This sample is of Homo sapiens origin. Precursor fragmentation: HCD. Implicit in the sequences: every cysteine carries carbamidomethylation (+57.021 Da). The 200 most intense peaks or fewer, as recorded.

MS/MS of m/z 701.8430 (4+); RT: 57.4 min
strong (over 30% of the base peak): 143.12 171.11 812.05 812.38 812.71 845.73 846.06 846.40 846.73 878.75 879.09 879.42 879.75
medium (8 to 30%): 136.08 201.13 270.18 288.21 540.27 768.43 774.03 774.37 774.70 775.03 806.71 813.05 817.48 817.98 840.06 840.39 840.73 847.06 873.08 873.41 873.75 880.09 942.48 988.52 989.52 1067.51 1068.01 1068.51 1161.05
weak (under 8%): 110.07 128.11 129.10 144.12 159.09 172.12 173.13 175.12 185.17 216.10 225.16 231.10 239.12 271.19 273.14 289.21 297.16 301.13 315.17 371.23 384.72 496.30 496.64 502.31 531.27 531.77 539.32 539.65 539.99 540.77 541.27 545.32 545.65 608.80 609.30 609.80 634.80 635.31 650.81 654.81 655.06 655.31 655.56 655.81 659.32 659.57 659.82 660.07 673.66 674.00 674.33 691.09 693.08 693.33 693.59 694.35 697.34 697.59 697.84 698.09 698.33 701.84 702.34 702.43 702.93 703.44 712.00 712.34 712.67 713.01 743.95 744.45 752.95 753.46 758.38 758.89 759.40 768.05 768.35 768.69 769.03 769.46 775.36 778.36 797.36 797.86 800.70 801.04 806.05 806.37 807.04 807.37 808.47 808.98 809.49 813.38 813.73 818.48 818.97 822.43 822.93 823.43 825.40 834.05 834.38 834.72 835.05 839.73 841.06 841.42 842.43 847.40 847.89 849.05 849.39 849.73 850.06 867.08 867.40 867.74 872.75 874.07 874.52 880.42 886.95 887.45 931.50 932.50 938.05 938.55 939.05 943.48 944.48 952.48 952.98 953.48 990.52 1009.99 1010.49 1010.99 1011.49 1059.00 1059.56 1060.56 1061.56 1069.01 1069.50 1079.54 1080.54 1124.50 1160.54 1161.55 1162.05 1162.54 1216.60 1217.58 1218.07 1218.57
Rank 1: GIVTNWDDMEKIWHHTFYNELR
Chance of being right: 0.99
Alternative assignments: -
Modifications: none
Elemental formula: C128H182N34O36S
Monoisotopic mass: 2803.3177 Da
Share of listed intensity explained: 75%
Measured neutral mass: 2803.343 Da
Order not shown by the fragments: G1-I2, I12-W13, Y18-E20
Marked peaks: imm H at 110.07, imm Y at 136.08, a2 at 143.12, a2 isotope at 144.12, imm W at 159.09, b2 at 171.11, b2 isotope at 172.12, int(VT-CO) at 173.13, y1 at 175.12, int(VT) at 201.13, int(TN) at 216.10, int(HT) at 239.12, b3 at 270.18, b3 isotope at 271.19, int(NW-CO) at 273.14, y2 at 288.21, y2 isotope at 289.21, int(VTN-H2O) at 297.16, int(NW) at 301.13, int(VTN) at 315.17, b4 at 371.23, y8++ at 540.27, y8++ isotope at 540.77, y8++ 2nd isotope at 541.27, y9++ at 608.80, y9++ isotope at 609.30, b16+++ at 655.31, y20++++ at 659.32, y20++++ isotope at 659.57, y20++++ 2nd isotope at 659.82, y20++++ 3rd isotope at 660.07, y15+++ at 673.66, y15+++ isotope at 674.00, y15+++ 2nd isotope at 674.33, b12-NH3++ at 693.33, y5 at 694.35, precursor-H2O++++ at 697.34, precursor-NH3++++ at 697.59, precursor-NH3++++ isotope at 697.84, precursor-NH3++++ 2nd isotope at 698.09, precursor-NH3++++ 3rd isotope at 698.33, precursor++++ at 701.84, y16+++ at 712.00, y16+++ isotope at 712.34, y16+++ 2nd isotope at 712.67, y16+++ 3rd isotope at 713.01, y11++ at 758.38, y11++ isotope at 758.89, y17+++ at 774.03, y17+++ isotope at 774.37, y17+++ 2nd isotope at 774.70, y17+++ 3rd isotope at 775.03, y18+++ at 812.05, y18+++ isotope at 812.38, y18+++ 2nd isotope at 812.71, y18+++ 3rd isotope at 813.05, y12++ at 822.43, y12++ isotope at 822.93, y12++ 2nd isotope at 823.43, b20+++ at 839.73, b20+++ isotope at 840.06, b20+++ 2nd isotope at 840.39, b20+++ 3rd isotope at 840.73, y6 at 841.42, y6 isotope at 842.43, y19+++ at 845.73, y19+++ isotope at 846.06, y19+++ 2nd isotope at 846.40, y19+++ 3rd isotope at 846.73, y20+++ at 878.75, y20+++ isotope at 879.09, y20+++ 2nd isotope at 879.42, y20+++ 3rd isotope at 879.75, y13++ at 886.95, y13++ isotope at 887.45, y7 at 942.48, y7 isotope at 943.48, y7 2nd isotope at 944.48, y14++ at 952.48, y14++ isotope at 952.98, y14++ 2nd isotope at 953.48, y15++ at 1009.99, y15++ isotope at 1010.49, y15++ 2nd isotope at 1010.99, y15++ 3rd isotope at 1011.49, y16-NH3++ at 1059.00, y16++ at 1067.51, y16++ isotope at 1068.01, y16++ 2nd isotope at 1068.51, y16++ 3rd isotope at 1069.01, y8 at 1079.54, y8 isotope at 1080.54, y17++ at 1160.54, y17++ isotope at 1161.05, y17++ 2nd isotope at 1161.55, y17++ 3rd isotope at 1162.05, y9 at 1216.60